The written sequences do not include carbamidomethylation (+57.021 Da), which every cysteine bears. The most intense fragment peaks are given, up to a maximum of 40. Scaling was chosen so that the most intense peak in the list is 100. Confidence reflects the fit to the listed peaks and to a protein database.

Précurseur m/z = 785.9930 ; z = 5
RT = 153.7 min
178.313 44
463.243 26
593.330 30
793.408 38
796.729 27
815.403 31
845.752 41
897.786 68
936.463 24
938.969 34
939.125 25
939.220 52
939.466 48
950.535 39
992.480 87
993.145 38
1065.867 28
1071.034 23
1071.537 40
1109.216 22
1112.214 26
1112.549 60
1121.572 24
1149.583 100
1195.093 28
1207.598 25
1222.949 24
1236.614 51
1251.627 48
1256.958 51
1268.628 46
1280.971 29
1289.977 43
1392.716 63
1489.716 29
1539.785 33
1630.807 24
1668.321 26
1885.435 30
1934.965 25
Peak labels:
593.330,z5
796.729,z19 3+
815.403,z13 2+
845.752,z20 3+
897.786,z21 3+
950.535,z8
992.480,z16 2+
993.145,c24 3+
1112.214,c27 3+
1112.549,c27 3+ isotope
1149.583,c19 2+
1236.614,c11
1256.958,c31 3+
1392.716,c12
1539.785,c13
1630.807,z13+H
Likeliest peptide: ASSIIDELFQDRFFTREPQDTYHYLPFSLPHR
Match probability: 0.90
Competing matches: none in contention
Modified residues: none
Precursor error: +1.6 ppm
Intensity explained: 50%
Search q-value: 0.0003
Protein match: Clusterin (CLU, P10909)
Protein positions: 183-214
Species: Homo sapiens
Measured neutral mass: 3924.929 Da
Residues whose order the peaks leave open: A1-D11, F14-R16, E17-Q19, D20-Y24, L25-F27, S28-H31

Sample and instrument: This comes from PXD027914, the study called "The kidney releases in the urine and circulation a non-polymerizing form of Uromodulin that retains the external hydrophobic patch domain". This one is from Homo sapiens. Sample details: method: Orbitrap Fusion Lumos, trypsin digest, EThcD. Peptides were generated by digestion with trypsin. The fragments were produced by EThcD.